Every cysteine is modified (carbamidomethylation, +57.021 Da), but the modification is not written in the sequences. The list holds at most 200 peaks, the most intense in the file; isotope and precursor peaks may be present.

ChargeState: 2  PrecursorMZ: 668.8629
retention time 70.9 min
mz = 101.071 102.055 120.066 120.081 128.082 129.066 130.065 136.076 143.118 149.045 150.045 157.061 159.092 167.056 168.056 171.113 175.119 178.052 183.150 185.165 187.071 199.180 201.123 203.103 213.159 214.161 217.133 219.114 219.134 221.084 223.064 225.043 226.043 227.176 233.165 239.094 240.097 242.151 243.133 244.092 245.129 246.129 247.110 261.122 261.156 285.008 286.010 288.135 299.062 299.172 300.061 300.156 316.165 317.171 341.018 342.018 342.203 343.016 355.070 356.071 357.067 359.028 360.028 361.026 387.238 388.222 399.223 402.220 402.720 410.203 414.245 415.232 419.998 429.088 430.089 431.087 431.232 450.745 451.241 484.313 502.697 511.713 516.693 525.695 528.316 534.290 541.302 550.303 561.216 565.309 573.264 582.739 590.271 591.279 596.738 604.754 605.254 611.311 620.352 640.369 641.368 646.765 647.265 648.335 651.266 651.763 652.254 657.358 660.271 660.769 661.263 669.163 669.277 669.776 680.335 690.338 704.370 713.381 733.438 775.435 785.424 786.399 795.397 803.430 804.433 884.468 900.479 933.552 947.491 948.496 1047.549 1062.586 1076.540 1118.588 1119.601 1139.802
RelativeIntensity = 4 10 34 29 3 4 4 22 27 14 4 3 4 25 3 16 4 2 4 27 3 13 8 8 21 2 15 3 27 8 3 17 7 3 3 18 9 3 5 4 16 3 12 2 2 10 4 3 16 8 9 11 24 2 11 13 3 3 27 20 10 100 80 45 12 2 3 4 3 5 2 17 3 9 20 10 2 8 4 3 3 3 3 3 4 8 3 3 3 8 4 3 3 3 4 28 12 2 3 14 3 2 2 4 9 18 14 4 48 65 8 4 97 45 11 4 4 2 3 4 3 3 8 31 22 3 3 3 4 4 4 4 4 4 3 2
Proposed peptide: VLEGLQYPFAVT
ID confidence: almost certain
Theoretical neutral mass: 1335.7075 Da; Precursor mass error: +2.8 ppm; Bonds covered: 9 of 11; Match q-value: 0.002; Precursor neutral mass: 1335.711 Da; Specificity: one end was not made by the enzyme; Residues the ladder does not order: V1-L2, L5-Q6
Explained peaks: 101.071 imm. Q, 102.055 y1-H2O, 120.066 y1, 120.081 imm. F, 136.076 imm. Y, 185.165 a2, 201.123 y2-H2O, 213.159 b2, 214.161 b2 isotope, 219.134 y2, 299.172 int. GLQ, 300.156 int. LEG, 316.165 int. PFA, 317.171 int. PFA isotope, 342.203 b3, 399.223 b4, 415.232 int. PFAV, 534.290 y5, 640.369 b6, 641.368 b6 isotope, 775.435 a7, 785.424 b7-H2O, 786.399 b7-NH3, 803.430 b7, 804.433 b7 isotope, 900.479 b8, 1047.549 b9, 1118.588 b10, 1119.601 b10 isotope

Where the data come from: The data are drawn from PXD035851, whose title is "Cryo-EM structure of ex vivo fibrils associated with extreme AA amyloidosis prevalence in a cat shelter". Sample organism: Felis catus. AA amyloid fibrils were extracted post-mortem from the kidney of a domestic short hair cat that died of renal failure in a shelter with high AA amyloidosis prevalence. The fibril extract was analysed by cryo-EM for structure and by LC-MS/MS to identify the fibril protein (serum amyloid A). There is a single proteomics run and no comparison groups. Kidney amyloid fibrils extracted by collagenase digestion, Tris-EDTA homogenisation and water extraction; urea/DTT solubilised, alkylated, trypsin digested, C18 cleanup; nanoLC C18 70 min gradient, Q Exactive positive mode, top-10 HCD DDA. The sample: strain: domestic short hair; material: kidney; health: AA amyloidosis with renal failure; setting: animal shelter. The peptides come from proteins digested with trypsin. The mass spectrometer used was Q Exactive, with HCD as the fragmentation method.